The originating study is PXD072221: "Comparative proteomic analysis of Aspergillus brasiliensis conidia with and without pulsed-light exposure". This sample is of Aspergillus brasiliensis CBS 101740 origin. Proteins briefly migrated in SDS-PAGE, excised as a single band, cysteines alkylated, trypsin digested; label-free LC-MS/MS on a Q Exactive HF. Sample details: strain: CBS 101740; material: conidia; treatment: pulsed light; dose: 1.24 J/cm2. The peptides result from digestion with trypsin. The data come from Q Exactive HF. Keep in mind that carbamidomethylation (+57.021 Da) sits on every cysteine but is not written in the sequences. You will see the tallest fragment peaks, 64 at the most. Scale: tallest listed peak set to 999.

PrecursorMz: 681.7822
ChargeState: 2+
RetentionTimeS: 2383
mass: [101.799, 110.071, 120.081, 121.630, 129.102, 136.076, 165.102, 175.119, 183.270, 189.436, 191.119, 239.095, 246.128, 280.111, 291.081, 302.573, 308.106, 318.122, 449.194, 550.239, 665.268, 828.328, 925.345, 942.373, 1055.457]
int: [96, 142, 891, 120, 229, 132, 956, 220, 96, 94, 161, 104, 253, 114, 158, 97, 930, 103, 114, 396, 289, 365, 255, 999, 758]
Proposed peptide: FCINYDTNCR
Estimated probability: 99%
Modifications: only the fixed ones; Chemical formula: C56H83N17O19S2; Calculated monoisotopic mass: 1361.5493 Da; Protein: Uncharacterized protein (ASPBRDRAFT_78115, A0A1L9U876); Location: 230-239; Taxon: Aspergillus brasiliensis; Observed mass: 1361.550 Da; Order taken from the database: F1-C2, N8-C9
Explained peaks: 175.12 y(1) +R, 449.19 y(3) +NC, 550.24 y(4) +T, 665.27 y(5) +D, 828.33 y(6) +Y, 942.37 y(7) +N, 1055.46 y(8) +I, 308.11 b(2) +FC, 318.12 y(2)-NH3, 925.35 y(7)-NH3, 280.11 a(2), 120.08 F immonium, 136.08 Y immonium